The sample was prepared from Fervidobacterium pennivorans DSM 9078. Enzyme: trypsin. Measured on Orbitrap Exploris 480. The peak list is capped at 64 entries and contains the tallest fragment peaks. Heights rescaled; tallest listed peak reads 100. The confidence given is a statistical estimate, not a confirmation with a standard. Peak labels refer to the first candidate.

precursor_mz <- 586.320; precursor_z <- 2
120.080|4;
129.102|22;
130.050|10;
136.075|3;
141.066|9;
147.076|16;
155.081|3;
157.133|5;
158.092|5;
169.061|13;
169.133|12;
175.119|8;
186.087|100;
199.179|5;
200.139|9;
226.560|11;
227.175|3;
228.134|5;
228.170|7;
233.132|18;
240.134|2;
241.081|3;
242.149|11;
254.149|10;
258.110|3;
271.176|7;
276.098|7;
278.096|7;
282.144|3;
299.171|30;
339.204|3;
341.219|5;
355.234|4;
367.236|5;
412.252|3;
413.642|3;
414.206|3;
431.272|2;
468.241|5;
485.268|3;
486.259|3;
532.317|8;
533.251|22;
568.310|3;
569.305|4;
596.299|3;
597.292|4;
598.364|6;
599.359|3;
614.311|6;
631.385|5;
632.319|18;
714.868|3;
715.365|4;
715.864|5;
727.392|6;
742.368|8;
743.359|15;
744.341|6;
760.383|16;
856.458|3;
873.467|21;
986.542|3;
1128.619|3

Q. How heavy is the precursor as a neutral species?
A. 1170.625 Da, where the mass equals 2 times (m/z − 1.00728).

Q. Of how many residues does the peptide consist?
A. Peptide length = 10 residues.

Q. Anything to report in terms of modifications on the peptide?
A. The answer is no.

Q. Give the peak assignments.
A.
147.08: y1 +Q
533.25: y4 +KEE
632.32: y5 +V
760.38: y6 +Q
873.47: y7 +L
986.54: y8 +I
186.09: b2 +AN
299.17: b3 +I
412.25: b4 +L
130.05: y1-NH3
258.11: y2-H2O
614.31: y5-H2O
742.37: y6-H2O
743.36: y6-NH3
485.27: y8-NH3^2
169.06: b2-NH3
282.14: b3-NH3
158.09: a2
271.18: a3
199.18: int(IL-CO)
200.14: int(NI-CO)
227.18: int(IL)
228.13: int(NI)
228.17: int(VK)
242.15: int(LQ)
341.22: int(NIL)
355.23: int(ILQ)
486.26: int(VKEE)

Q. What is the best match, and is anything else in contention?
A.
1. ANILQVKEEQ (very high, 99%)

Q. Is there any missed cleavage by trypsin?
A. 1 missed, following K7.

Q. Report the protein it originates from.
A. ABC-type dipeptide/oligopeptide/nickel transport system, permease component (Ferpe_0612, H9UB49), residues 189 to 198.

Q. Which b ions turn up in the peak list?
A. b2, b3 and b4.

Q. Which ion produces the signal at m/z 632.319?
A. m/z 632.319 is assigned as y5, that is, the last 5 residues (VKEEQ), charge 1+.